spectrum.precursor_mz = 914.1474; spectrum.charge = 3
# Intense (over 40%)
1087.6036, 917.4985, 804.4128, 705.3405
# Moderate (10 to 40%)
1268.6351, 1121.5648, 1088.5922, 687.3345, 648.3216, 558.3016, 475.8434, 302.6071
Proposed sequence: KEQISFAGPYFVTGQGLLVGADSDIK
ID confidence: probable
Other possibilities: none
Modifications: none
Chemical formula: C125H194N30O39
Intensity explained: 62%
Bond coverage: 6 of 25
Precursor neutral mass: 2739.420 Da
Labelled peaks:
917.4985 y9
705.3405 y7
1087.6036 y11
687.3345 y7-H2O
1268.6351 b11
1121.5648 b10
648.3216 y6

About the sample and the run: Organism of origin: Microbacterium sp. Experimental condition: strain: Viu2A. Digestion enzyme: trypsin. The instrument in this experiment was Q Exactive HF.